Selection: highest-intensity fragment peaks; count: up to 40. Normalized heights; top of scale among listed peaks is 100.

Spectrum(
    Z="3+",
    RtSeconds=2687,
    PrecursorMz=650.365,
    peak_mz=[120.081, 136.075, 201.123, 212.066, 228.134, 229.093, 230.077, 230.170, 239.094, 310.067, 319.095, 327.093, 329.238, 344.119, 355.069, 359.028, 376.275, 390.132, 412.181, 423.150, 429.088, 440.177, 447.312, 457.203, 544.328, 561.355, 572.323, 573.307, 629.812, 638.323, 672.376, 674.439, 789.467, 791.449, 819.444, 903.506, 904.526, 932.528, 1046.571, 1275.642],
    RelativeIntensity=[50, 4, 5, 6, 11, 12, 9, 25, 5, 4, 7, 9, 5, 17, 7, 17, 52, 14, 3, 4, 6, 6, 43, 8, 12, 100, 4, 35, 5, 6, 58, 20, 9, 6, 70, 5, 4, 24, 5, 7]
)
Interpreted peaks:
561.355  y3
819.444  b5
672.376  b4
376.275  y1
120.081  immonium F
447.312  y2
573.307  b3
230.170  tag ion
932.528  b6
674.439  y4
344.119  int. NND
229.093  int. NN
544.328  y3-NH3
228.134  int. LN
230.077  int. ND
789.467  y5
457.203  int. LNND
1275.642  b9
791.449  a5
1046.571  b7
329.238  b1
903.506  y6
Sequence: [TMT6plex]-VEDVFLNNDINAK[TMT6plex]
How sure: 99%
Other contenders: none close
Modified residues: a TMT 6/10/11-plex tag on the N-terminus and a TMT 6/10/11-plex tag on K13 | Elemental formula: C81[13C]8H143N19[15N]2O27 | Backbone bonds with an ion: 11 of 12 | Protein: Deoxyguanosinetriphosphate triphosphohydrolase (E8L03_12505, A0ABX6NGE6) | Position in protein: 97-109 | Organism: Oceanidesulfovibrio marinus | Precursor neutral mass: 1948.073 Da | Residues the ladder does not order: E2-D3

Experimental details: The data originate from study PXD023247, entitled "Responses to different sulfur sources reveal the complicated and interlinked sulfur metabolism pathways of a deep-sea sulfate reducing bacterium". In terms of species, the sample is from Oceanidesulfovibrio marinus. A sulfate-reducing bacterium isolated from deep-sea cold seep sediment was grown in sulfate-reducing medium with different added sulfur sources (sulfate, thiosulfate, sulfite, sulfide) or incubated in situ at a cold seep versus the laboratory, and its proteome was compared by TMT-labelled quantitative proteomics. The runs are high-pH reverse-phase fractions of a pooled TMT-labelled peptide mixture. Sample conditions: run type: fraction series; strain: CS1; material: cells. The digestion used trypsin. The spectra come from Q Exactive Plus, and fragmentation was by HCD.